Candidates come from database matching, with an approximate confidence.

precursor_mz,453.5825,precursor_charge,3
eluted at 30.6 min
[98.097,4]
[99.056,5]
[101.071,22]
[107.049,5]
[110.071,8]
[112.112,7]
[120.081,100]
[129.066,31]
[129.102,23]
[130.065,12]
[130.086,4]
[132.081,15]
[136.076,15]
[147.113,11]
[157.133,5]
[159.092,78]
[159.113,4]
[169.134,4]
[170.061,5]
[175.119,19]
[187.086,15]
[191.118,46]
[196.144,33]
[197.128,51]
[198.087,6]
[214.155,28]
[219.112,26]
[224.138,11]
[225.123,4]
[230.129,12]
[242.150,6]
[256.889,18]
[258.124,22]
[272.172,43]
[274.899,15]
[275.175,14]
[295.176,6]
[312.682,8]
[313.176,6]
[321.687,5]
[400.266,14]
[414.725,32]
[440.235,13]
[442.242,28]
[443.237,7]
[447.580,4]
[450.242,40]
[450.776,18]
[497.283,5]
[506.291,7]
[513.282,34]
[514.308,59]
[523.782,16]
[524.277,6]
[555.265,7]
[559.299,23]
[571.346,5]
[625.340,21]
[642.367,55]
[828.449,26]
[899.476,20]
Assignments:
101.07,a_1
120.08,imm. F
159.09,imm. W
175.12,y_1
191.12,internal AF-CO
214.16,a_2
219.11,internal AF
224.14,b_2-H2O
225.12,b_2-NH3
230.13,internal AW-CO
242.15,b_2
258.12,internal AW
272.17,y_2
295.18,b_3-H2O
313.18,y_5-NH3^2
321.69,y_5^2
400.27,y_3
414.73,y_6^2
442.24,b_4-H2O
447.58,parent-H2O^3
450.24,y_7^2
497.28,y_4-NH3
513.28,b_5-H2O
514.31,y_4
523.78,y_8^2
559.30,y_9^2
625.34,y_5-NH3
642.37,y_5
828.45,y_6
899.48,y_7
Candidate: QIAFAWQNKPR
Probability correct: 99%
Close rivals: none found
Chemical formula: C63H95N19O15; Matched intensity: 68%; Bond coverage: 9 of 10; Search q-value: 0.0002; From protein: 2-hydroxyacyl-CoA lyase (PXP1, P39994); Residues: 549-559; Neutral mass: 1357.726 Da

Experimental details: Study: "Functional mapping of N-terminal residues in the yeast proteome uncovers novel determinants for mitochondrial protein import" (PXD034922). Sample species: Saccharomyces cerevisiae. Cleaved with trypsin. Fragmentation by HCD; spectra measured on Q Exactive.